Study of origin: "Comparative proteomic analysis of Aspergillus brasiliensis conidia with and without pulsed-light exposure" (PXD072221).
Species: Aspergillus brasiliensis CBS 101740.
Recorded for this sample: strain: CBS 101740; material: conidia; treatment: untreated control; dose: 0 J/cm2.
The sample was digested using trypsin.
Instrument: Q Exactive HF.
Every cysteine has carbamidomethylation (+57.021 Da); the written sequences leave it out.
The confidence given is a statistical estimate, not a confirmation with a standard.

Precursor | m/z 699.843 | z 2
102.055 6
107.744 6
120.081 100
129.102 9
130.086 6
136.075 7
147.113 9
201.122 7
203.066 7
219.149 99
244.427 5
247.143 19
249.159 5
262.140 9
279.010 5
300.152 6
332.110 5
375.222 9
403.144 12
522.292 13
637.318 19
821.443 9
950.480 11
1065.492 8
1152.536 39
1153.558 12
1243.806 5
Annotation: 147.113 (y1+ +K) | 262.140 (y2+ +D) | 375.222 (y3+ +L) | 522.292 (y4+ +F) | 637.318 (y5+ +D) | 821.443 (y7+ +AI) | 950.480 (y8+ +E) | 1065.492 (y9+ +D) | 1152.536 (y10+ +S) | 247.143 (b2+ +FV) | 129.102 (y1-H2O+) | 130.086 (y1-NH3+) | 219.149 (a2+) | 203.066 (int SD) | 300.152 (int AID) | 332.110 (int SDE) | 403.144 (int SDEA) | 102.055 (immonium E) | 120.081 (immonium F)
Leading candidate: FVSDEAIDFLDK [99%]
Monoisotopic mass: 1397.6715 Da
Intensity explained: 88%
Bond coverage: 9 of 11
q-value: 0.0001
Precursor neutral mass: 1397.671 Da
Order taken from the database: F1-V2, A6-I7